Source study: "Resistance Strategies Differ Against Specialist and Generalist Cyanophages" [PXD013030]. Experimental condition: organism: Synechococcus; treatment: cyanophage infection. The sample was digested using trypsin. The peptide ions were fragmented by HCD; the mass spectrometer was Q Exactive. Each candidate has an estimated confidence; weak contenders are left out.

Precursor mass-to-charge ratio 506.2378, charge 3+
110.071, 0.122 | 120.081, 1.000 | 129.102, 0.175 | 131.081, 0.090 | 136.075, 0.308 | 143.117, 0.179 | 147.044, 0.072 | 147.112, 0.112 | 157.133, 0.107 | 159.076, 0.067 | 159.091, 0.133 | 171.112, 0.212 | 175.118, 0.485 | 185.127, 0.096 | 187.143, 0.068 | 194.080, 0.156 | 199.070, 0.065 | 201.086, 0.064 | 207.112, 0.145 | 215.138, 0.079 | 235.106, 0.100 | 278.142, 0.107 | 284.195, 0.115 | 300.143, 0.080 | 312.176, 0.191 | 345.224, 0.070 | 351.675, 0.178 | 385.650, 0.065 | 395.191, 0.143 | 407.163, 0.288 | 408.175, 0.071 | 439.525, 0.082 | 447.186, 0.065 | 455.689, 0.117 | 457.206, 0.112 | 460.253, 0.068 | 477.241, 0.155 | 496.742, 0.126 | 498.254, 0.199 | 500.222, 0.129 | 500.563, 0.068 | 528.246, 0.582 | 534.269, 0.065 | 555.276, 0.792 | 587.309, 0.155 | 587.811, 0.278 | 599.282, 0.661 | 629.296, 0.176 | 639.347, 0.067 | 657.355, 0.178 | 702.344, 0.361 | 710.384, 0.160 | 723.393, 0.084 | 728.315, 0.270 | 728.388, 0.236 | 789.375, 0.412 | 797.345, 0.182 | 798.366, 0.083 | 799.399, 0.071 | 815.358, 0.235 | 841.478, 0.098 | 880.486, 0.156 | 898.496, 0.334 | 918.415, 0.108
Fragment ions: 110.071 [immonium H], 120.081 [immonium F], 159.091 [immonium W], 175.118 [y_1], 201.086 [int AE], 207.112 [int SF-CO], 235.106 [int SF], 278.142 [y_4^2+], 312.176 [y_2], 351.675 [y_5^2+], 395.191 [y_6^2+], 457.206 [b_4], 498.254 [y_3], 500.563 [prec-NH3^3+], 528.246 [b_5], 555.276 [y_4], 599.282 [b_6], 702.344 [y_5], 789.375 [y_6], 797.345 [b_8-H2O], 815.358 [b_8], 918.415 [y_7]
Possible sequences:
1) M(ox)VVE(-h2o)AAESFGWHR (85%)
PTMs: oxidation on M1 and dehydration on E4
Explained intensity: 53%
Backbone bonds with an ion: 9 of 12
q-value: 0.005